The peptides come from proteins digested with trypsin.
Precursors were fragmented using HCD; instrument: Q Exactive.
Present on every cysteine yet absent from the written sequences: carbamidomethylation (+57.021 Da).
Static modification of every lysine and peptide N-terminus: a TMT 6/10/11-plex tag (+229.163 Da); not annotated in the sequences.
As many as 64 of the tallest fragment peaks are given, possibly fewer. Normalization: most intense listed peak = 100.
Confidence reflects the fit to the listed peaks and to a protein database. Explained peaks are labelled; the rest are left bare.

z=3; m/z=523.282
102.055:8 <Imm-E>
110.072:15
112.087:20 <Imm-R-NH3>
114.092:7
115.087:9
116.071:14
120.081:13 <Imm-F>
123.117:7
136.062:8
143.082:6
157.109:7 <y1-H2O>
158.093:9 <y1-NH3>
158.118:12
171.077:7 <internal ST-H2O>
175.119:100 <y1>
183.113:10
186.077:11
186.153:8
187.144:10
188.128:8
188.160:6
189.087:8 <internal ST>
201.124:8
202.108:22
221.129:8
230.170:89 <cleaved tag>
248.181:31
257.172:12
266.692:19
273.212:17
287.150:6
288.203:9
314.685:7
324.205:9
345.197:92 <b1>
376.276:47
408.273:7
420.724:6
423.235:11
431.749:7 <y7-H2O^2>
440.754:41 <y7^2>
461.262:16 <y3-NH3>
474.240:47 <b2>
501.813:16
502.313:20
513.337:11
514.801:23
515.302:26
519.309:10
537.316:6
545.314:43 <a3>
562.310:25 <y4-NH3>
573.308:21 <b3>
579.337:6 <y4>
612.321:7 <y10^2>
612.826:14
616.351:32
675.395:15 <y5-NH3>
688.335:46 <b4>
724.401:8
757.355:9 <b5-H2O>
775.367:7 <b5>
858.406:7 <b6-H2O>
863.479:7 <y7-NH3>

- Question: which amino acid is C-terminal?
  Arginine (R).

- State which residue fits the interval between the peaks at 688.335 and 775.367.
  They sit 87.032 apart, and that matches serine (S) (residue mass 87.032).

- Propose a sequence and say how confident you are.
  1) N(deam)EVDSTLTFRR (0.99)

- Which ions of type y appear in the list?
  y1, y4, y7 and y10.

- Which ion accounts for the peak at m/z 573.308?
  The m/z 573.308 peak is b3, meaning the first 3 residues (NEV), charge 1+.

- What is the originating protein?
  Succinate dehydrogenase [ubiquinone] iron-sulfur subunit, mitochondrial (Sdhb, Q9CQA3), residues 83 to 93.

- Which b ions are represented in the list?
  b1, b2, b3, b4 and b5.